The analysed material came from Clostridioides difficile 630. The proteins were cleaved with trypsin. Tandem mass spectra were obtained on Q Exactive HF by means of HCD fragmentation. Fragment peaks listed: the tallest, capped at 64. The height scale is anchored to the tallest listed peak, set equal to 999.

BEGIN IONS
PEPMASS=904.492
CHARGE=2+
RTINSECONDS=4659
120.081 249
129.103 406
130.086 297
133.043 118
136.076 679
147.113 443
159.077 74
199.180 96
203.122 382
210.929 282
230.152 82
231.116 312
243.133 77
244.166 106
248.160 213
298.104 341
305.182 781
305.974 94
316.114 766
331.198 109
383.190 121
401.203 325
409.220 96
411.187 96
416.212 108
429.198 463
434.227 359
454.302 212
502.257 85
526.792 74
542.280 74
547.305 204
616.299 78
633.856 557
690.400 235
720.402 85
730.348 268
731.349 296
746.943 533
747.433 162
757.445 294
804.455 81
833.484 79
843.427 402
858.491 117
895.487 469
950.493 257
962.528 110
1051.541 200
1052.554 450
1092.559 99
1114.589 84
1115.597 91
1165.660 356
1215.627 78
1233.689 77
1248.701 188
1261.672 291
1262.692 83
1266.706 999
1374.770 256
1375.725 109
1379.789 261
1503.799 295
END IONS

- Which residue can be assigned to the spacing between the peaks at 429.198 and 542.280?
  The interval measures 113.082 and matches leucine or isoleucine (L/I), residue mass 113.084.

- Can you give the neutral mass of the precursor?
  The neutral mass is 1806.969 Da, from (m/z − 1.00728) × 2.

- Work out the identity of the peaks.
  129.103 = y(1)-18; 130.086 = y(1)-17; 147.113 = y(1); 159.077 = GT internal; 230.152 = y(2)-18; 243.133 = LE internal; 248.160 = y(2); 298.104 = b(3)-18; 305.182 = y(3); 316.114 = b(3); 401.203 = a(4); 409.220 = TLH[Carbamidomethyl] internal; 411.187 = b(4)-18; 416.212 = y(4)-18; 429.198 = b(4); 434.227 = y(4); 526.792 = y(9)^2+; 542.280 = b(5); 547.305 = y(5); 633.856 = y(11)^2+; 690.400 = y(12)^2+; 746.943 = y(13)^2+; 757.445 = y(7); 804.455 = y(14)^2+; 858.491 = y(8); 895.487 = p-18^2+; 950.493 = b(8); 1051.541 = b(9); 1165.660 = y(10); 1233.689 = a(11); 1248.701 = y(11)-18; 1261.672 = b(11); 1266.706 = y(11); 1374.770 = b(12); 1379.789 = y(12); 1503.799 = b(13)

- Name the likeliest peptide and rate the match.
  * EADLITLH[Carbamidomethyl]TPLLEGTK (90%)

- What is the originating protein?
  D-2-hydroxyacid dehydrogenase (NAD(+)) (ldhA, Q5U922), residues 200 to 215; the same sequence is also encoded elsewhere (other genes: 1).

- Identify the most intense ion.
  The ion observed at m/z 1266.706 is y(11). It represents the last 11 residues (TLHTPLLEGTK), charge 1+.

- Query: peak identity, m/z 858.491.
  m/z 858.491 corresponds to y(8), i.e. the last 8 residues (TPLLEGTK), charge 1+.